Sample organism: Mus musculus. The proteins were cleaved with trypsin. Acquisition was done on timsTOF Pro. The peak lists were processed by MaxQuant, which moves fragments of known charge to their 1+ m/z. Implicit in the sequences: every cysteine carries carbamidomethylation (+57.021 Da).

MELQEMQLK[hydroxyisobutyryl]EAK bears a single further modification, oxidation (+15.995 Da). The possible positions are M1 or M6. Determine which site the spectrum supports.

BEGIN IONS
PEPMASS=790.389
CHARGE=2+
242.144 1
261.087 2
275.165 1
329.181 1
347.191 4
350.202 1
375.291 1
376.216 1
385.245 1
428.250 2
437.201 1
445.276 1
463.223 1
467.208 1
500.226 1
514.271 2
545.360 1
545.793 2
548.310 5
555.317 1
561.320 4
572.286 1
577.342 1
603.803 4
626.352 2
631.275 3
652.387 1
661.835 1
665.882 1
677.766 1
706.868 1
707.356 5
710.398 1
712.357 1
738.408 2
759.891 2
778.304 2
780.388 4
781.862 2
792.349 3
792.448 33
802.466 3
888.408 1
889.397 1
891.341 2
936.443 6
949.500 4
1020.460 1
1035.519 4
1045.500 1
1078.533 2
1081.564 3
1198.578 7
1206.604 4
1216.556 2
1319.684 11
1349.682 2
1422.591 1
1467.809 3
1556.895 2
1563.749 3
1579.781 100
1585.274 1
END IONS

The modification resides on M6; written in full, MELQEM[Oxidation]QLK[hydroxyisobutyryl]EAK. With the modification on M6 there is a fit to y9++ at 603.803, y9 at 1206.604 and y10 at 1319.684; with it on M1 there is not.

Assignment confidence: probable
Identified fragments: 261.087 (b2), 329.181 (y3-H2O), 347.191 (y3), 561.320 (y4), 603.803 (y9++), 631.275 (b5), 778.304 (b6), 781.862 (precursor-NH3++), 802.466 (y6), 949.500 (y7), 1078.533 (y8), 1206.604 (y9), 1216.556 (b9-NH3), 1319.684 (y10)